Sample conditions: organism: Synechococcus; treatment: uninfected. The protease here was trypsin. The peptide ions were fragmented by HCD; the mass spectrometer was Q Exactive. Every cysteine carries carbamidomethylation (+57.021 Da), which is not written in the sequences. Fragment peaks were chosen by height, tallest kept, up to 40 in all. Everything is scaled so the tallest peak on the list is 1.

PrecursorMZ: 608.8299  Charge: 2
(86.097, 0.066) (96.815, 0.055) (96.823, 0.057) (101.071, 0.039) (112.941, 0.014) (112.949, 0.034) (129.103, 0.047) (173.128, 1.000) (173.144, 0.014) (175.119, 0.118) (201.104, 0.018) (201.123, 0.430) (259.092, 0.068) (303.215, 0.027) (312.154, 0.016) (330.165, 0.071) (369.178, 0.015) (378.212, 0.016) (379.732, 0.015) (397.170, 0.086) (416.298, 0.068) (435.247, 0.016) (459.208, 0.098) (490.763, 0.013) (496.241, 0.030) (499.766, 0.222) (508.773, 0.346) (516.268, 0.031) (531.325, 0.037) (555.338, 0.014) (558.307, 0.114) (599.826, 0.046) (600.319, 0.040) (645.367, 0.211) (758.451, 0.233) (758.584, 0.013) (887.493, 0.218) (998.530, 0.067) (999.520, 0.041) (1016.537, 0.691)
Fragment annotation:
86.10: immonium L/I
173.13: a2
175.12: y1
201.12: b2
259.09: int(EE)
303.22: y2
312.15: b3-H2O
330.17: b3
379.73: y6++
416.30: y3
435.25: y7-H2O++
459.21: b4
499.77: y8-H2O++
508.77: y8++
531.33: y4
558.31: y9++
599.83: p-H2O++
600.32: p-NH3++
645.37: y5
758.45: y6
887.49: y7
998.53: y8-H2O
1016.54: y8
Best hit: TVEEINDLKR
Confidence in the match: 99%
Elemental formula: C51H89N15O19
Theoretical neutral mass: 1215.6459 Da
Precursor error: -0.5 ppm
Bonds covered: 9 of 9
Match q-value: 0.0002
Order not shown by the fragments: none